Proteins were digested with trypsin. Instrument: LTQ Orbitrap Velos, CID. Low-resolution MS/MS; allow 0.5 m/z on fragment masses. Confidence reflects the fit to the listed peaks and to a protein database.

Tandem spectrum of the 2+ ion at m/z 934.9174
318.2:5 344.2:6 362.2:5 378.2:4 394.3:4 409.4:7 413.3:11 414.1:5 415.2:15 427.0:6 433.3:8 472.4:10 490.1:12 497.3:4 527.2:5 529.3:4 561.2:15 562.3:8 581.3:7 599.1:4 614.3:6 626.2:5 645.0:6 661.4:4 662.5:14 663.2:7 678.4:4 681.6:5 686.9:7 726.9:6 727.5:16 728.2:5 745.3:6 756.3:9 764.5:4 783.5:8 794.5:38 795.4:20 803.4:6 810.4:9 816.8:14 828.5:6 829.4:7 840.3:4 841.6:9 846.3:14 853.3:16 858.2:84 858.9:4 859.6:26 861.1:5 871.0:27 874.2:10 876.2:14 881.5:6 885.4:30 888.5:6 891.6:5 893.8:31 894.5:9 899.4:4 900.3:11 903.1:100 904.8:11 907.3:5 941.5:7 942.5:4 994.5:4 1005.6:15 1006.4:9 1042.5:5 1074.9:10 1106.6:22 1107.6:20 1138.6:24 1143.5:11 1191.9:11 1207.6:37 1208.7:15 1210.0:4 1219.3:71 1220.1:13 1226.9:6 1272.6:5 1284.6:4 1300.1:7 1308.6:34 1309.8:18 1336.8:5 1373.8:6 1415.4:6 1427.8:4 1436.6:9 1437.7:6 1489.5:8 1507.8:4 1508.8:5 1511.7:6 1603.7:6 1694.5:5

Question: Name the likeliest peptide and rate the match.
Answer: (ac)-AM(ox)TAGATTTFPM(ox)SNHTR
Reliability: 99%

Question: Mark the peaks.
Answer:
m/z 344.2: b3-H2O
m/z 362.2: b3
m/z 413.3: y3
m/z 415.2: b4-H2O
m/z 433.3: b4
m/z 472.4: b5-H2O
m/z 490.1: b5
m/z 527.2: y4
m/z 561.2: b6
m/z 614.3: y5
m/z 662.5: b7
m/z 840.3: y7-H2O
m/z 846.3: b9-H2O
m/z 858.2: y7
m/z 1005.6: y8
m/z 1006.4: y8 iso1
m/z 1106.6: y9
m/z 1207.6: y10
m/z 1208.7: y10 iso1
m/z 1308.6: y11
m/z 1436.6: y13
m/z 1437.7: y13 iso1
m/z 1507.8: y14

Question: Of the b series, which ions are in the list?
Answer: b3, b4, b5, b6 and b7.

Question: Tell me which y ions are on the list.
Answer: y3, y4, y5, y7, y8, y9, y10, y11, y13 and y14.

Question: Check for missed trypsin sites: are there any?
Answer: None were missed.